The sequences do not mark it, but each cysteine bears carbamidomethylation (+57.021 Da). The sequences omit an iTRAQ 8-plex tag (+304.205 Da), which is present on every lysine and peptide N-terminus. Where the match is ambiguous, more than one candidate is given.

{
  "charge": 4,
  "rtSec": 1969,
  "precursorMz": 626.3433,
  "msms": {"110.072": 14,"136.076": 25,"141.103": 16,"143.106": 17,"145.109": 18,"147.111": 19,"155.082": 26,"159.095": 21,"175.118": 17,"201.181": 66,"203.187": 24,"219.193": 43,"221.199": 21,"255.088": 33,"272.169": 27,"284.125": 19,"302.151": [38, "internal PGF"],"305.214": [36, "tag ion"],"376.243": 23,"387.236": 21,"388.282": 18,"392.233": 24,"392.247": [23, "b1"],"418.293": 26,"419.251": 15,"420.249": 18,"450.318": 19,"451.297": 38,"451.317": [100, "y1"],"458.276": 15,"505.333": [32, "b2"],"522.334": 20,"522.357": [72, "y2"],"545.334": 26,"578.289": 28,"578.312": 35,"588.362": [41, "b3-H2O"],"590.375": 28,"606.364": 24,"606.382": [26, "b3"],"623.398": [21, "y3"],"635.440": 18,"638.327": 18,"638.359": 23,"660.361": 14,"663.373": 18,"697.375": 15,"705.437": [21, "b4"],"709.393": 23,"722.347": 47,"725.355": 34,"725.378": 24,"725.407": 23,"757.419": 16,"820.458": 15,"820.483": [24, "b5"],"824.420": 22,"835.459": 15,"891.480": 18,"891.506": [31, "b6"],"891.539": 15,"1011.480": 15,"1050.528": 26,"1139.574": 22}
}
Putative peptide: SLTVN(+0.98)AVAPGFIASDMTAK - likely; alternatively SITVN(+0.98)AVAPGFIASDMTAK - long shot
Observed mass: 2501.344 Da

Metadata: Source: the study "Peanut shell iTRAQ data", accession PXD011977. Material from Arachis hypogaea was analysed. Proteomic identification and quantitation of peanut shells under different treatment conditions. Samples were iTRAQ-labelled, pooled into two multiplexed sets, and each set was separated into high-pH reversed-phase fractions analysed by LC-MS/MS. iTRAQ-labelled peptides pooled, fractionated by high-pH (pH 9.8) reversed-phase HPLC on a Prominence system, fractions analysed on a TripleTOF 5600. Sample conditions: run type: fraction series; material: shell; extract: high-pH reversed-phase peptide fraction; itraq channels: mixed treatment conditions. The proteins underwent trypsin digestion. The instrument used was TripleTOF 5600.